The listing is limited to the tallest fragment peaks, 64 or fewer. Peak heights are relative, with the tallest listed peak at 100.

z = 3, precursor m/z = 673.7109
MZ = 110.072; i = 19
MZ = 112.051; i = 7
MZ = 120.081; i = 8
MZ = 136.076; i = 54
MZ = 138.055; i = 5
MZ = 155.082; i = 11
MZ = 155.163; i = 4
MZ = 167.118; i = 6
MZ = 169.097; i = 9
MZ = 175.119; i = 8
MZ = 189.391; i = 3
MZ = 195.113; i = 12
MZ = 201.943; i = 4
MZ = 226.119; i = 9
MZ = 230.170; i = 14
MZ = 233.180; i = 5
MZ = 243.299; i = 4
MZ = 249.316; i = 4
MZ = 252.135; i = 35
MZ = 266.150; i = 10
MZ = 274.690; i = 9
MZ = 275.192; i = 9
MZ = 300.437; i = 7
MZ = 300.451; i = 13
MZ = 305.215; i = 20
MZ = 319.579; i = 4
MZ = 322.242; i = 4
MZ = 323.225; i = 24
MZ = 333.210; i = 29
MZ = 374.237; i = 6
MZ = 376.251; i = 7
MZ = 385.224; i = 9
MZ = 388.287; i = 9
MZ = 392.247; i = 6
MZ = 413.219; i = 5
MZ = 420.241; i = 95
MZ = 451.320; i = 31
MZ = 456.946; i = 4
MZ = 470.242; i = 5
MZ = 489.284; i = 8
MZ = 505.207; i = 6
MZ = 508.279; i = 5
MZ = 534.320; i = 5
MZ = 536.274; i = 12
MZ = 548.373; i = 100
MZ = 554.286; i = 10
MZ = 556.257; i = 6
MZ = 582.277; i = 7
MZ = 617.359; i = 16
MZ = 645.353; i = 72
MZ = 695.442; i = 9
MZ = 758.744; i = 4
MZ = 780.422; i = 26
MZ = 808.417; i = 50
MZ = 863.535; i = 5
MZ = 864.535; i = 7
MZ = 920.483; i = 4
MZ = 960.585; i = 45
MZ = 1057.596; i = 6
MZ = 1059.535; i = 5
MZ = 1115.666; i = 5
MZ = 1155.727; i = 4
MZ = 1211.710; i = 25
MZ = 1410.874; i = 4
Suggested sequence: (+304.21)-DPQYPPGPPAFPK(+304.21) 99%
PTMs: a TMTpro tag on the N-terminus and a TMTpro tag on K13
Error: -0.7 ppm
Share of listed intensity explained: 69%
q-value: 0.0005
Protein match: Titin (TTN, Q8WZ42)
Residues the ladder does not order: P2-Q3, P5-G7, P9-A10
Peak assignments: F immonium at 120.08; Y immonium at 136.08; PG internal at 155.08; PP-CO internal at 167.12; PA internal at 169.10; PP internal at 195.11; PQ internal at 226.12; PPG internal at 252.14; PPA internal at 266.15; y2^2 at 274.69; cleaved tag at 305.22; a1 at 392.25; PPAF internal at 413.22; b1 at 420.24; y1 at 451.32; y2 at 548.37; a3 at 617.36; b3 at 645.35; y3 at 695.44; a4 at 780.42; b4 at 808.42; y5 at 863.54; y6 at 960.59; b7 at 1059.54; y9 at 1211.71

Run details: The sample was prepared from Homo sapiens. Sample conditions: material: left ventricular myocardium. Proteolysis was carried out with trypsin. Recorded on Q Exactive HF-X. Processing: isotope clusters collapsed and converted to charge 1; other peaks left as measured.